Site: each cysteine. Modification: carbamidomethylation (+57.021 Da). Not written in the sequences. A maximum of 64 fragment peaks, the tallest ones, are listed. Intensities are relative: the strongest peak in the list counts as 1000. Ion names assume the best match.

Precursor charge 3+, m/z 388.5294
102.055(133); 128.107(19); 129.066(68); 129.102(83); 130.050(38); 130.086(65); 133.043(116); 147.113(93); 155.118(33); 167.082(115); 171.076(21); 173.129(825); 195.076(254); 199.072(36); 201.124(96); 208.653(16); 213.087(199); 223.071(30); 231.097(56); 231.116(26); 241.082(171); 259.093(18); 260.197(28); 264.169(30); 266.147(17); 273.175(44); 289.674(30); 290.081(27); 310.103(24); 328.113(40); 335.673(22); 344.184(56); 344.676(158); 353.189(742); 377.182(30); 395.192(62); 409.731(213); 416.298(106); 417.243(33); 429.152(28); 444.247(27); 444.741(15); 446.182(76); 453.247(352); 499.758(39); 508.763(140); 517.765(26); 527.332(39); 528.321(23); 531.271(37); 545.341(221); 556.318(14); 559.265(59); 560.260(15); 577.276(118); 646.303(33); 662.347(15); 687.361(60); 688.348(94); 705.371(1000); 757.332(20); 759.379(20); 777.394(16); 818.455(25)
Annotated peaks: {"147.11": "y(1) +K", "260.20": "y(2) +L", "416.30": "y(3) +R", "208.65": "y(3) 2+", "545.34": "y(4) +E", "273.18": "y(4) 2+", "705.37": "y(5) +C", "353.19": "y(5) 2+", "818.46": "y(6) +I", "409.73": "y(6) 2+", "453.25": "y(7) 2+ +S", "517.77": "y(8) 2+ +E", "259.09": "b(2) +EE", "129.10": "y(1)-H2O", "130.09": "y(1)-NH3", "527.33": "y(4)-H2O", "264.17": "y(4)-H2O 2+", "687.36": "y(5)-H2O", "688.35": "y(5)-NH3", "344.18": "y(5)-H2O 2+", "344.68": "y(5)-NH3 2+", "444.25": "y(7)-H2O 2+", "508.76": "y(8)-H2O 2+", "241.08": "b(2)-H2O", "328.11": "b(3)-H2O", "102.06": "a(1)", "231.10": "a(2)", "173.13": "internal-SI-CO", "201.12": "internal-SI", "290.08": "internal-CE", "446.18": "internal-CER", "559.27": "internal-ICER", "133.04": "imm C(cam)", "444.74": "y(7)-H2O 2+ M+1", "560.26": "internal-ICER M+1"}
Sequences that fit:
- EESICERLK (firm)
Molecular formula: C47H82N14O18S
Mass error: +1.0 ppm
Bonds covered: 8 of 8
Neutral mass: 1162.566 Da
Stretches of unproven order: none

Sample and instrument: Conditions of this sample: run type: standard; material: synthetic tryptic peptide pool. The instrument in this experiment was Orbitrap Fusion ETD; ions were fragmented by HCD. Origin: chemical peptide synthesis.